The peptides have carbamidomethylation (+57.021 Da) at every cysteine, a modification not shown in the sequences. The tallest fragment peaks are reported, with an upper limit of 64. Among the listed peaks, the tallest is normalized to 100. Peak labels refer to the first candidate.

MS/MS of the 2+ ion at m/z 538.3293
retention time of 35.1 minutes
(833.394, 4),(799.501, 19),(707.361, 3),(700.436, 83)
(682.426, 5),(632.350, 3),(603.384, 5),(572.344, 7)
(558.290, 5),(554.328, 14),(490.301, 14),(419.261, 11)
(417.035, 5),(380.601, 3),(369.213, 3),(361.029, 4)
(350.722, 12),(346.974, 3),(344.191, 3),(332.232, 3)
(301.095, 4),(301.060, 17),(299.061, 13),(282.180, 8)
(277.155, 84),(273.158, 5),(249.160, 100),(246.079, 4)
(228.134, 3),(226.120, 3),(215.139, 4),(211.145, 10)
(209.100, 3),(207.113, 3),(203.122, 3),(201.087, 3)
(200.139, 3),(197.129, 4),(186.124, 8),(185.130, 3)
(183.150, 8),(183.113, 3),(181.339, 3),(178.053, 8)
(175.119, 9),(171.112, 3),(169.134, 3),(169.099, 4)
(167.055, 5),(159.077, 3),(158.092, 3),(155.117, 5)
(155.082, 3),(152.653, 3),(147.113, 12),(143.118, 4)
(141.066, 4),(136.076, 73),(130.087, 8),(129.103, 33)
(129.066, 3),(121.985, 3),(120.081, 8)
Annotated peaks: 147.113 -> y1 +K, 332.232 -> y3 +GK, 419.261 -> y4 +S, 490.301 -> y5 +A, 603.384 -> y6 +L, 700.436 -> y7 +P, 350.722 -> y7(2+), 799.501 -> y8 +V, 277.155 -> b2 +YL, 129.103 -> y1-H2O, 130.087 -> y1-NH3, 682.426 -> y7-H2O, 249.160 -> a2, 141.066 -> internal-AS-H2O, 159.077 -> internal-AS, 169.134 -> internal-VP-CO, 183.150 -> internal-PL-CO, 185.130 -> internal-LA, 186.124 -> internal-GK, 197.129 -> internal-VP, 211.145 -> internal-PL, 273.158 -> internal-SGK, 282.180 -> internal-PLA, 344.191 -> internal-ASGK, 369.213 -> internal-PLAS, 554.328 -> internal-PLASGK, 136.076 -> imm(Y)
Putative peptide: YLVPLASGKK - secure, 99%
Modified residues: none
Theoretical neutral mass: 1074.6437 Da
Precursor mass error: +0.3 ppm
Explained intensity: 77%
Bonds covered: 7 of 9
Precursor neutral mass: 1074.644 Da
Order not fixed by the main ion series: Y1-L2, G8-K9

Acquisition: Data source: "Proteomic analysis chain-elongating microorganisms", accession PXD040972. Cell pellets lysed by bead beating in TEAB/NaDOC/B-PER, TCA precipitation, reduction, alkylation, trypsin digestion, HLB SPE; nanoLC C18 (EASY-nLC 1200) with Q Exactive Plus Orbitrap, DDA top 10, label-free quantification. Recorded for this sample: organism: Clostridium kluyveri-dominated enrichment culture; material: cell pellet; medium: mineral medium. The digesting enzyme was trypsin. Fragmentation by HCD.